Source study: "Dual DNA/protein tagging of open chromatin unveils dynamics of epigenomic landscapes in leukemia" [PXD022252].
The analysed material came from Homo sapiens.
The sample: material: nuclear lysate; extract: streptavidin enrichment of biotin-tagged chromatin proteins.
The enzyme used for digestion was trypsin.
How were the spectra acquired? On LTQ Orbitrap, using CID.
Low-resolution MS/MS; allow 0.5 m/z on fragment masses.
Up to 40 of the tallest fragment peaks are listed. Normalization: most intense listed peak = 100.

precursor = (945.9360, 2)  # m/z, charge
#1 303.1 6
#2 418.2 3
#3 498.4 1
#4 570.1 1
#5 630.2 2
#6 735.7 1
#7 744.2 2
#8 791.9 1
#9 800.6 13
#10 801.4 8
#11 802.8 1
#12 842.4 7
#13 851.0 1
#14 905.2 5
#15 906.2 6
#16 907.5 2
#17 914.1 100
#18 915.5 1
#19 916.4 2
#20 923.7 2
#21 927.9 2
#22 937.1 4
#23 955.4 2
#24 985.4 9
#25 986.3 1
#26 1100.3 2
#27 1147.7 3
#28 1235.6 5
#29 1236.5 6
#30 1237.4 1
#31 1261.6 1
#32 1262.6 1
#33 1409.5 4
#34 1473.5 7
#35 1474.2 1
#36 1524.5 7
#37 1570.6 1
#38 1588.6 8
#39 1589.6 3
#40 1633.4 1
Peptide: [+229.1629]-TSPEM[+15.9949]DIQNPDDGAR (secure)
Mass error: -2.8 ppm
Bonds covered: 4 of 14
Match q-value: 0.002
From protein: Proliferation marker protein Ki-67 (MKI67, P46013)
Precursor neutral mass: 1889.857 Da
Assigned peaks:
#1 303.1 6 (?)
#2 418.2 3 (?)
#3 498.4 1 (?)
#4 570.1 1 (?)
#5 630.2 2 (y6)
#6 735.7 1 (?)
#7 744.2 2 (?)
#8 791.9 1 (?)
#9 800.6 13 (?)
#10 801.4 8 (?)
#11 802.8 1 (?)
#12 842.4 7 (?)
#13 851.0 1 (?)
#14 905.2 5 (?)
#15 906.2 6 (b6)
#16 907.5 2 (?)
#17 914.1 100 (?)
#18 915.5 1 (?)
#19 916.4 2 (?)
#20 923.7 2 (?)
#21 927.9 2 (?)
#22 937.1 4 (parent-H2O 2+)
#23 955.4 2 (?)
#24 985.4 9 (y9)
#25 986.3 1 (y9 13C)
#26 1100.3 2 (?)
#27 1147.7 3 (b8)
#28 1235.6 5 (?)
#29 1236.5 6 (?)
#30 1237.4 1 (?)
#31 1261.6 1 (b9)
#32 1262.6 1 (?)
#33 1409.5 4 (?)
#34 1473.5 7 (?)
#35 1474.2 1 (?)
#36 1524.5 7 (?)
#37 1570.6 1 (b12-H2O)
#38 1588.6 8 (b12)
#39 1589.6 3 (b12 13C)
#40 1633.4 1 (?)